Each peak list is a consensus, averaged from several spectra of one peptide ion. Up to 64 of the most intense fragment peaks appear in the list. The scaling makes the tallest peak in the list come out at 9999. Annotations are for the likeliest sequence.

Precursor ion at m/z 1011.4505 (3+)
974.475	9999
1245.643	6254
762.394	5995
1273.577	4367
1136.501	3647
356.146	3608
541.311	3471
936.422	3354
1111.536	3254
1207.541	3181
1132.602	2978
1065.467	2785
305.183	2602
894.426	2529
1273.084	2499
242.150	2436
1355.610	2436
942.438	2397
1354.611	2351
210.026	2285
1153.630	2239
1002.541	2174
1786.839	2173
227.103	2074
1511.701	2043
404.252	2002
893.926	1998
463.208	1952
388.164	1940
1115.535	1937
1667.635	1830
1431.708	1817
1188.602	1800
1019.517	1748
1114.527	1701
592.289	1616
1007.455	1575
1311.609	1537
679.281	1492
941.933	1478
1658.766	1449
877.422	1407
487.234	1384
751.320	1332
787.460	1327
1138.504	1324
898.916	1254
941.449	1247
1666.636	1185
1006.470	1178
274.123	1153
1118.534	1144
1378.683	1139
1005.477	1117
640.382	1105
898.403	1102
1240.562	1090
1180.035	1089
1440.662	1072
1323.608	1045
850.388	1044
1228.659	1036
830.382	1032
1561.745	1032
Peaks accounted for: 592.289 -> y(6), 762.394 -> y(8), 877.422 -> y(9), 974.475 -> y(10), 1111.536 -> y(11), 1311.609 -> y(13), 1440.662 -> y(14), 1511.701 -> y(15), 1658.766 -> y(16), 941.933 -> y(18)^2+, 1007.455 -> y(19)^2+, 1114.527 -> y(21)^2+, 1180.035 -> y(22)^2+, 1273.084 -> y(24)^2+, 274.123 -> b(3), 679.281 -> b(13)-NH3^2+, 356.146 -> MSH internal, 942.438 -> y(18)^2+ 13C, 1273.577 -> y(24)^2+ 13C
Hits:
1) AMAN(deam)VGEMTLMSHFAEAEHPDGISGAMAR, probability 99%
Modified residues: deamidation on N4
Calculated monoisotopic mass: 3031.3296 Da
Share of listed intensity explained: 36%
Bond coverage: 15 of 28
Protein: Alanine racemase, catabolic (dadX, P29012)
Position in protein: 147-175
Species: Escherichia coli
Order taken from the database: A1-A3, N4-V5, G6-E7, T9-L10, S12-H13, A17-E18, G22-I23, S24-R29

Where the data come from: The sample originates from Escherichia coli. Method used for fragmentation: HCD.